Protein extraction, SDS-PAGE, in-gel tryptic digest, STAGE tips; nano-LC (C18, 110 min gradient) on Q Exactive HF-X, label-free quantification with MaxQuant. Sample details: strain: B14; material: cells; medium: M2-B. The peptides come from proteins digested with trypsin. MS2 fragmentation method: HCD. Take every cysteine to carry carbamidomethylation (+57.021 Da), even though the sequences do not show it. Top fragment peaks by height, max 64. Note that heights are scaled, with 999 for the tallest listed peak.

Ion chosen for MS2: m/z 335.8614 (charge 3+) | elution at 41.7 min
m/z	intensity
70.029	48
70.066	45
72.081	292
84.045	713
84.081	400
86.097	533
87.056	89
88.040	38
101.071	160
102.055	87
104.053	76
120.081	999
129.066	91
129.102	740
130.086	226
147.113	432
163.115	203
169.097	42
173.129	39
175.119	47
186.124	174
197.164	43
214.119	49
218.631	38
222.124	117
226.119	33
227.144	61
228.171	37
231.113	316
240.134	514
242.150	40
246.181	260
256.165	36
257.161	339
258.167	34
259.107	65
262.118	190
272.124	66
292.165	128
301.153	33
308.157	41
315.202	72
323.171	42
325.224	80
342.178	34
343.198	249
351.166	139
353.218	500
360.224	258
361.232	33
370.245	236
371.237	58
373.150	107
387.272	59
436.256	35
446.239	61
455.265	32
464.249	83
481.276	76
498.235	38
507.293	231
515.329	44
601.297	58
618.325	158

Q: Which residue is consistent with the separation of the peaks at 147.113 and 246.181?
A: Difference 99.068, in line with valine (V) (residue mass 99.068).

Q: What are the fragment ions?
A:
147.113	y1
246.181	y2
360.224	y3
507.293	y4
129.102	y1-H2O
130.086	y1-NH3
228.171	y2-H2O
343.198	y3-NH3
618.325	y5-NH3
240.134	b2-H2O
353.218	b3-H2O
481.276	b4-H2O
102.055	a1
186.124	NV-CO internal
214.119	NV internal
242.150	IQ internal
262.118	FN internal
370.245	KIQ internal
72.081	Imm-V
84.045	Imm-E-H2O
84.081	Imm-K-NH3
86.097	Imm-L/I
87.056	Imm-N
101.071	Imm-Q
120.081	Imm-F

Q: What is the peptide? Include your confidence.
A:
1) EKIQFNVK | 0.99

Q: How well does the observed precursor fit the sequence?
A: Referenced to the computed m/z of 335.8624, the error is -3.1 ppm.

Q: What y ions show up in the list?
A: y1, y2, y3 and y4.

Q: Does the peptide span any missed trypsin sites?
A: The count is 1, after K2.

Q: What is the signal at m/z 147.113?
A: At m/z 147.113 the ion is y1, which denotes the last residue (K), charge 1+.